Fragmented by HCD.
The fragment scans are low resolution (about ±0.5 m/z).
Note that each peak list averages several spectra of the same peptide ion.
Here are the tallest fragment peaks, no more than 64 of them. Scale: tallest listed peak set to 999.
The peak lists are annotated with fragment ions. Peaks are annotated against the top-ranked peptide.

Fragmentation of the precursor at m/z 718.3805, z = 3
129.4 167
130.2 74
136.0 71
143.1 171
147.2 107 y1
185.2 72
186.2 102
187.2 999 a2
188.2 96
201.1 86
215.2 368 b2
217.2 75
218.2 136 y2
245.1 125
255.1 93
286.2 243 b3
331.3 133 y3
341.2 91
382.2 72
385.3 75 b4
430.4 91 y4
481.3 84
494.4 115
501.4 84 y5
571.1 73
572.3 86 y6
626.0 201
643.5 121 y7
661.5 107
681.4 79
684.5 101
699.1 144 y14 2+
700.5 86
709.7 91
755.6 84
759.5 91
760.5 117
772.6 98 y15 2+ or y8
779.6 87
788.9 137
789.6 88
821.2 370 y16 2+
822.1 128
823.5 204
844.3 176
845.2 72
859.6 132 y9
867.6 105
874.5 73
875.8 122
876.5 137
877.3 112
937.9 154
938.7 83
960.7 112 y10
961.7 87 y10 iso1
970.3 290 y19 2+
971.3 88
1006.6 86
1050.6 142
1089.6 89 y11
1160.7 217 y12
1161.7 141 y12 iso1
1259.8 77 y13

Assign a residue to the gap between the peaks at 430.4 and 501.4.
Here the gap is 71.0, a match for alanine (A) with its residue mass of 71.0.

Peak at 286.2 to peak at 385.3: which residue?
The gap is 99.1, which matches valine (V), residue mass 99.1.

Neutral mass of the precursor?
2152.120 Da [(m/z − 1.00728) × 3].

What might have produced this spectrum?
TIAVQPM[Oxidation]HVAETSEAAAVIAK
Confidence: 99%

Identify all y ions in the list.
y1, y2, y3, y4, y5, y6, y7, y9, y10, y11, y12, y13, y14, y16 and y19.

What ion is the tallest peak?
Assignment for m/z 187.2: a2, i.e. the first 2 residues (TI), charge 1+, minus CO.

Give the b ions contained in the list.
b2, b3 and b4.